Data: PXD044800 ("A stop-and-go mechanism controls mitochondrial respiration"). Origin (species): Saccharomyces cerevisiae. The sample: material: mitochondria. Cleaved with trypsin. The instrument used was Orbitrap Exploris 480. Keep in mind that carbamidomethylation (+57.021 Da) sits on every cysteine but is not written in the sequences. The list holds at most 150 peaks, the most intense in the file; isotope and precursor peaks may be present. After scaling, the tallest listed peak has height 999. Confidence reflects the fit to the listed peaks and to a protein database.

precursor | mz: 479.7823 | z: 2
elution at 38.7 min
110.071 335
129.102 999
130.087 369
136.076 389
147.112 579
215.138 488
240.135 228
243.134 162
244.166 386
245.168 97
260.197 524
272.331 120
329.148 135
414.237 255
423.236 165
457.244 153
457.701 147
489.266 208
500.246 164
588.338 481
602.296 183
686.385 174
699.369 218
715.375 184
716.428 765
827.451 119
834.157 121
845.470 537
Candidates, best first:
- IEKVNDLK (99%)
Molecular formula: C42H75N11O14
Intensity explained: 68%
Bond coverage: 6 of 7
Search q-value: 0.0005
Taxon: Saccharomyces cerevisiae
Observed mass: 957.550 Da
Residues whose order the peaks leave open: N5-D6
Ions assigned: 147.112 = y1, 260.197 = y2, 489.266 = y4, 588.338 = y5, 716.428 = y6, 845.470 = y7, 423.236 = y7^2, 243.134 = b2, 699.369 = b6, 129.102 = y1-H2O, 130.087 = y1-NH3, 827.451 = y7-H2O, 414.237 = y7-H2O^2, 215.138 = a2